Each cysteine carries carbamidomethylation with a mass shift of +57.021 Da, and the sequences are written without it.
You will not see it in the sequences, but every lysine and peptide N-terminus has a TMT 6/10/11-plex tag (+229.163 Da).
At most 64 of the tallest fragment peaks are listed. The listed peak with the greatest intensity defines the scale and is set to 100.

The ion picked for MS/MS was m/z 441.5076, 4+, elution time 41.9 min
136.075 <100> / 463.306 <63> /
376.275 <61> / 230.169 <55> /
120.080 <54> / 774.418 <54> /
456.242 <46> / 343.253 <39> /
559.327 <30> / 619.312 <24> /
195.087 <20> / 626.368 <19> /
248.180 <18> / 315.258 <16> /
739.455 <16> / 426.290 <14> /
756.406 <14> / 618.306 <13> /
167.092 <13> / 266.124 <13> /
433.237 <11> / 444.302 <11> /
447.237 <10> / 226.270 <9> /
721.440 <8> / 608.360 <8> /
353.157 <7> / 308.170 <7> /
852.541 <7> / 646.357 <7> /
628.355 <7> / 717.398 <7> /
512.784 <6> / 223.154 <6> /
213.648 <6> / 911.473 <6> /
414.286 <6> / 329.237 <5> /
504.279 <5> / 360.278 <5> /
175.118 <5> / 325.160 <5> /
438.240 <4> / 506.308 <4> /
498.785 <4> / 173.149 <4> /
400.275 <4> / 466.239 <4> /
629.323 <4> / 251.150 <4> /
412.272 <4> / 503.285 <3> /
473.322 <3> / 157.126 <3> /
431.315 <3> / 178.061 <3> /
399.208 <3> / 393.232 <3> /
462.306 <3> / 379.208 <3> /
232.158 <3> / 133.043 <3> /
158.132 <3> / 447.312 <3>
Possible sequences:
1. ITDSAGHILYSK [confident]
Modifications: only the fixed ones
Chemical formula: C74[13C]8H133N17[15N]2O23
Monoisotopic mass: 1762.0031 Da
Mass error: -1.0 ppm
Bonds covered: 11 of 11
Source protein: Transmembrane emp24 domain-containing protein 10 (TMED10, P49755)
Location: 76-87
Order taken from the database: none
Fragment ions:
136.075 <100> <imm Y> / 463.306 <63> <y2> /
376.275 <61> <y1> / 230.169 <55> <cleaved tag> /
120.080 <54> <unknown> / 774.418 <54> <b6> /
456.242 <46> <b7²⁺> / 343.253 <39> <b1> /
559.327 <30> <b3> / 619.312 <24> <unknown> /
195.087 <20> <int. GH> / 626.368 <19> <y3> /
248.180 <18> <unknown> / 315.258 <16> <a1> /
739.455 <16> <y4> / 426.290 <14> <b2-H2O> /
756.406 <14> <b6-H2O> / 618.306 <13> <unknown> /
167.092 <13> <int. GH-CO> / 266.124 <13> <int. AGH> /
433.237 <11> <unknown> / 444.302 <11> <b2> /
447.237 <10> <b7-H2O²⁺> / 226.270 <9> <unknown> /
721.440 <8> <y4-H2O> / 608.360 <8> <y3-H2O> /
353.157 <7> <int. SAGH> / 308.170 <7> <int. GHI> /
852.541 <7> <y5> / 646.357 <7> <b4> /
628.355 <7> <b4-H2O> / 717.398 <7> <b5> /
512.784 <6> <b8²⁺> / 223.154 <6> <y2-H2O²⁺> /
213.648 <6> <unknown> / 911.473 <6> <b7> /
414.286 <6> <unknown> / 329.237 <5> <unknown> /
504.279 <5> <unknown> / 360.278 <5> <unknown> /
175.118 <5> <unknown> / 325.160 <5> <unknown> /
438.240 <4> <unknown> / 506.308 <4> <unknown> /
498.785 <4> <unknown> / 173.149 <4> <unknown> /
400.275 <4> <unknown> / 466.239 <4> <unknown> /
629.323 <4> <unknown> / 251.150 <4> <int. HI> /
412.272 <4> <unknown> / 503.285 <3> <unknown> /
473.322 <3> <unknown> / 157.126 <3> <unknown> /
431.315 <3> <unknown> / 178.061 <3> <unknown> /
399.208 <3> <unknown> / 393.232 <3> <unknown> /
462.306 <3> <unknown> / 379.208 <3> <int. AGHI> /
232.158 <3> <y2²⁺> / 133.043 <3> <unknown> /
158.132 <3> <unknown> / 447.312 <3> <unknown>

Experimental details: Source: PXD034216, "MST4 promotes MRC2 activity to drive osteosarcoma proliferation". The sample comes from Homo sapiens. Conditions of this sample: strain: SaOS-2; material: osteosarcoma cells; tmt mix: MST4 overexpression and empty vector control, three replicates each. Peptides were generated by digestion with trypsin. Fragmentation: HCD; instrument: Orbitrap Fusion.